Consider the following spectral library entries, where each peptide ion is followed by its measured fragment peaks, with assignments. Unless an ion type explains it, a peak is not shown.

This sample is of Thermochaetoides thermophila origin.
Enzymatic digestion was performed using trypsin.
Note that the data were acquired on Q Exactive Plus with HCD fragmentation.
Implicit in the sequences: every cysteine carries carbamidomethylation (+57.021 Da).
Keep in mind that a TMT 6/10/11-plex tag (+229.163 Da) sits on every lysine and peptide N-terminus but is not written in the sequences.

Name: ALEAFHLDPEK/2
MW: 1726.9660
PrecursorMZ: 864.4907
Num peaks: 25
110.0709 5 Imm-H
230.1694 26 tag ion
273.2112 4 a1
301.2061 10 b1
376.2741 21 y1
414.2893 8 b2
505.3172 2 y2
543.3315 19 b3
586.3766 3 a4
602.3693 100 y3
614.3691 20 b4
717.3950 12 y4
733.4416 7 a5
761.4377 23 b5
830.4799 11 y5
855.4873 3 parent-H2O^2
855.9844 4 parent-H2O^2 isotope
870.5009 4 a6
898.4961 16 b6
967.5399 10 y6
1011.5790 8 b7
1114.6019 4 y7
1126.6062 50 b8
1185.6411 4 y8
1314.6899 3 y9
Assignment confidence: confident

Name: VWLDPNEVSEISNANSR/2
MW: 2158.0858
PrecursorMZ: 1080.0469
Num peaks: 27
159.0914 3 Imm-W
175.1188 4 y1
230.1698 31 tag ion
301.2428 19 a1
329.2377 37 b1
359.1664 2 y3-NH3
487.3225 3 a2
515.3167 25 b2
600.4045 4 a3
628.4005 15 b3
648.3053 6 y6
743.4277 100 b4
761.3895 9 y7
890.4292 3 y8
954.5240 3 b6
977.4625 9 y9
1071.0444 5 parent-H2O^2
1071.5385 10 parent-NH3^2
1076.5300 8 y10
1083.5634 7 b7
1182.6348 3 b8
1205.5773 3 y11
1399.6501 8 y13-NH3
1416.6683 100 y13
1531.6930 9 y14
1644.7917 4 y15
1830.8552 4 y16
Assignment confidence: confident

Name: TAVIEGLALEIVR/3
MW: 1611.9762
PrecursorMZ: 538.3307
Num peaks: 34
102.0548 11 Imm-E
143.1176 7 int AV-CO
157.1332 8 int LA-CO
171.1125 4 int AV
175.1186 15 y1
185.1282 6 int LA
187.0710 4 int EG
215.1386 4 int IE-CO
242.1495 3 int GLA
243.1334 11 int IE
257.1603 6 y2-NH3
274.1867 7 y2
300.1547 4 int IEG
314.1703 5 int ALE
331.2169 3 b1
387.2705 22 y3
402.2540 24 b2
473.3275 9 a3
498.3020 3 y4-H2O
501.3225 100 b3
516.3129 52 y4
586.4122 4 a4
614.4066 59 b4
629.3970 67 y5
700.4343 79 y6
743.4493 19 b5
782.4608 3 b6-H2O
800.4706 95 b6
813.5187 9 y7
870.5400 32 y8
913.5551 9 b7
981.5731 3 y9-H2O
984.5917 7 b8
999.5828 14 y9
Assignment confidence: confident

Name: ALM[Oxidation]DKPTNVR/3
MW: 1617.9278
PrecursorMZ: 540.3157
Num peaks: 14
175.1189 4 y1
230.1701 3 tag ion
273.2121 2 a1
301.2070 2 b1
386.2960 1 a2
414.2910 1 b2
472.2978 13 y6^2
508.3089 4 b5-H2O^2
517.3102 3 b5^2
518.9839 100 parent-CH4SO^3
586.3309 3 y5
612.3555 6 b4-CH4SO
673.3817 2 b8^2
676.3527 2 b4
Assignment confidence: confident